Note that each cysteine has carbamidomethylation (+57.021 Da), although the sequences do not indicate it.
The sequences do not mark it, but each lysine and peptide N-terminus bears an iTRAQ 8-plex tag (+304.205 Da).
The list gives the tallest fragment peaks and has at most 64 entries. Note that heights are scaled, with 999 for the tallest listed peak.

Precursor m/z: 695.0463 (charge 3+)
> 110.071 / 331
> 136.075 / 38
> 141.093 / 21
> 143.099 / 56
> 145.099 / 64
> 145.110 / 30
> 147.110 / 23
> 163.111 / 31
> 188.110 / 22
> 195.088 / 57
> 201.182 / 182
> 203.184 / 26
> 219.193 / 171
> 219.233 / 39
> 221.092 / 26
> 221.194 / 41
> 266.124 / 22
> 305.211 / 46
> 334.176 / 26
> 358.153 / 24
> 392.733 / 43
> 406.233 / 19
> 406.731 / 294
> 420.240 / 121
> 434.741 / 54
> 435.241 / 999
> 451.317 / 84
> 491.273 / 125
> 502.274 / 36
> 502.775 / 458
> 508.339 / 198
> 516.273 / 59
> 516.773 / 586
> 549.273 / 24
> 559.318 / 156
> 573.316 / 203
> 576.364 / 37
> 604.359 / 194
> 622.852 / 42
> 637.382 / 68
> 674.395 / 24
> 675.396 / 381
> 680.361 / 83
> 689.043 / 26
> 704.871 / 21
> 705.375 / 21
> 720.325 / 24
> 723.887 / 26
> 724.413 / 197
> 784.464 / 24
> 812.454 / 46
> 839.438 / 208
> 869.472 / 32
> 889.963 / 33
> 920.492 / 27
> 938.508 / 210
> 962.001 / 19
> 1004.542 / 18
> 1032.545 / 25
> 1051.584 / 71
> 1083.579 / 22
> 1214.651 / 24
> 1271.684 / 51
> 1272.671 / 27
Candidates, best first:
- DAIAHGYIVDSEGK, probability 0.99
Modifications: only the fixed ones | Explained intensity: 74% | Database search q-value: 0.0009 | Neutral mass: 2082.117 Da | Residues the ladder does not order: none
Fragment ions: 110.07 (immonium H), 136.08 (immonium Y), 195.09 (internal-HG), 221.09 (internal-GY), 266.12 (internal-AHG), 305.21 (tag ion), 334.18 (internal-GYI), 358.15 (internal-HGY), 406.73 (b_5²⁺), 420.24 (b_1), 435.24 (b_6²⁺), 451.32 (y_1), 491.27 (b_2), 508.34 (y_2), 516.77 (b_7²⁺), 573.32 (b_8²⁺), 576.36 (a_3), 604.36 (b_3), 622.85 (b_9²⁺), 637.38 (y_3), 675.40 (b_4), 680.36 (b_10²⁺), 689.04 (prec-H2O³⁺), 704.87 (y_10²⁺), 705.38 (y_10²⁺ iso1), 724.41 (y_4), 784.46 (a_5), 812.45 (b_5), 839.44 (y_5), 869.47 (b_6), 920.49 (y_6-H2O), 938.51 (y_6), 1004.54 (a_7), 1032.55 (b_7), 1051.58 (y_7), 1214.65 (y_8), 1271.68 (y_9)

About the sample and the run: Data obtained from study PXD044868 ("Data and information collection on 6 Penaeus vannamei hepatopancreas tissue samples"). Sample source (organism): Penaeus vannamei. Conditions of this sample: material: hepatopancreas; treatment: white spot syndrome virus infection; time: 12 h post infection. Proteins were subjected to digestion with trypsin. Data acquired on Q Exactive HF.